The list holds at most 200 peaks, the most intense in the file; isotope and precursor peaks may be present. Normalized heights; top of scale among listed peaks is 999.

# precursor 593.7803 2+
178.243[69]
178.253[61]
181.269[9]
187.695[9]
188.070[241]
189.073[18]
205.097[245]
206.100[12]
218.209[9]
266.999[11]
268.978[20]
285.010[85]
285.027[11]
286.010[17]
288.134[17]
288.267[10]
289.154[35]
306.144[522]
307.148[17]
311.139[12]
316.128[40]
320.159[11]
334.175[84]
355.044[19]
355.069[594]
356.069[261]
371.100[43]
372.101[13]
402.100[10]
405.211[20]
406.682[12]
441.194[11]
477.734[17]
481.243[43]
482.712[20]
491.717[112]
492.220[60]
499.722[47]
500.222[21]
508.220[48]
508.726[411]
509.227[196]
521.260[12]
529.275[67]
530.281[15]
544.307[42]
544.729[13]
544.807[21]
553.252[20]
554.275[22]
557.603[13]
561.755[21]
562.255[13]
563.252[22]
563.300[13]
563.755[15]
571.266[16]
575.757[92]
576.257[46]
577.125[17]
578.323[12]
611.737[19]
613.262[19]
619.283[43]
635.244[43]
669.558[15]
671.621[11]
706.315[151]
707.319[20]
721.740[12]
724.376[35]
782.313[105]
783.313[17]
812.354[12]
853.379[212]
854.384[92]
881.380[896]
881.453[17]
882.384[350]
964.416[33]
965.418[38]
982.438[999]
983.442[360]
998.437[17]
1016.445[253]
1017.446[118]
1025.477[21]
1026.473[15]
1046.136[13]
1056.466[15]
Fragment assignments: y7 2+ = 508.726, y7 = 1016.445, y1 = 205.097, y6 = 853.379, y7 2+ isotope = 509.227, y5 = 706.315, y7 isotope = 1017.446, y6 isotope = 854.384, b3 = 334.175, y7-H2O 2+ = 499.722, y4 = 619.283, b4 = 481.243, y2-H2O = 316.128, b6 = 724.376, YFSR internal = 554.275, y7-H2O 2+ isotope = 500.222, y5 isotope = 707.319, y7-H2O = 998.437, y1 isotope = 206.100
Leading candidate: AVYFSREEW
P(correct): 99%
Runners-up: none found
Explained intensity: 26%; From protein: Zinc finger protein 747 (ZNF747, Q9BV97); Location: 43-51; Precursor neutral mass: 1185.546 Da; Order not shown by the fragments: A1-V2
Another precursor seems to contribute: RSM[Oxidation]EDFVTW [z=2] - y2 = 306.144, y3 = 405.211, b5 = 635.244, b6 = 782.313, b7 = 881.380

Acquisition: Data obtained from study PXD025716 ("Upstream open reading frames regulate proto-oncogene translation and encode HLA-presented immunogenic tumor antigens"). Organism(s): Homo sapiens. Recorded for this sample: material: CD34-enriched hematopoietic progenitor cells from mobilized blood; clinical group: benign (no hematological malignancy); extract: HLA class I peptides (W6/32 immunoaffinity); method: nano-LC-MS/MS, Orbitrap Fusion Lumos, CID, positive. These are peptides measured without any protease digest. MS2 fragmentation method: CID.